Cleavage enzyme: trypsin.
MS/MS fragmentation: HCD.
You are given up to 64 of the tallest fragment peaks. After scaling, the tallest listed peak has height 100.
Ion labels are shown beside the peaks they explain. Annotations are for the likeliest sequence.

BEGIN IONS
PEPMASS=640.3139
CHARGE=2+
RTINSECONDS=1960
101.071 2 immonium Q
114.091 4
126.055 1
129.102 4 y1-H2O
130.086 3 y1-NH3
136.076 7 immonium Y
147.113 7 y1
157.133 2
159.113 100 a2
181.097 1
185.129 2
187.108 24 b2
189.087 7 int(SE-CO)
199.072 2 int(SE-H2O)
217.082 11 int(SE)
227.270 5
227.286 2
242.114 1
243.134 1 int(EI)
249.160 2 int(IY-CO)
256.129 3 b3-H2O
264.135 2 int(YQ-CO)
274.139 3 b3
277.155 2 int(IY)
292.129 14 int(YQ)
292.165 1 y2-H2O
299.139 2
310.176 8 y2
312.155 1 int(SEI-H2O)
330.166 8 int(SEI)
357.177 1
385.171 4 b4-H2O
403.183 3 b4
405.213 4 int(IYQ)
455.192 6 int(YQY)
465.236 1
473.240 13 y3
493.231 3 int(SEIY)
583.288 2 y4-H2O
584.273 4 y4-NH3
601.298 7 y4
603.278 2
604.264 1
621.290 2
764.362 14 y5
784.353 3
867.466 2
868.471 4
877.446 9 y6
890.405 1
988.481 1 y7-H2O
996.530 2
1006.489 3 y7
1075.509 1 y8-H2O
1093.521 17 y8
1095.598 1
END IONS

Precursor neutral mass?
In daltons, 1278.613, from (m/z − 1.00728) × 2.

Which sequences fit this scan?
SVSEIYQYYK
Reliability: 0.99

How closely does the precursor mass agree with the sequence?
The theoretical value, m/z 640.3139, yields a relative error of 0.0 ppm.

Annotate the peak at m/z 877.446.
For m/z 877.446, the assignment is y6: the last 6 residues (IYQYYK), charge 1+.

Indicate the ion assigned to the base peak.
Identity of m/z 159.113: a2 - the first 2 residues (SV), charge 1+, minus CO.